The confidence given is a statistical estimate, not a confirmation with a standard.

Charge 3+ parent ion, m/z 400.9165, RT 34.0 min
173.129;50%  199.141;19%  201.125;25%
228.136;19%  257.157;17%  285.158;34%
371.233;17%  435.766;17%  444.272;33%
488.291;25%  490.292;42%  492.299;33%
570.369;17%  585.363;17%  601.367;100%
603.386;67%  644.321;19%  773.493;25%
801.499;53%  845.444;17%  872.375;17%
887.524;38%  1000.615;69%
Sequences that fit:
* SLINGILTNKK | 0.99
Elemental formula: C53H97N15O16; Error: +3.2 ppm; Explained intensity: 61%; Bond coverage: 5 of 10; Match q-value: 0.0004; Species: Mus musculus; Order not shown by the fragments: S1-L2, G5-I6, T8-K11
What each peak is:
173.129  a2+
201.125  b2+
228.136  internal IN
285.158  internal ING
435.766  y8-NH3++
444.272  y8++
490.292  y4+
492.299  y9-NH3++
585.363  y5-H2O+
603.386  y5+
773.493  y7+
887.524  y8+
1000.615  y9+

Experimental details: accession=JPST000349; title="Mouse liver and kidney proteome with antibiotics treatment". Organism: Mus musculus. The sample: material: liver. The proteins were cleaved with trypsin. The experiment used TripleTOF 5600 as its mass spectrometer.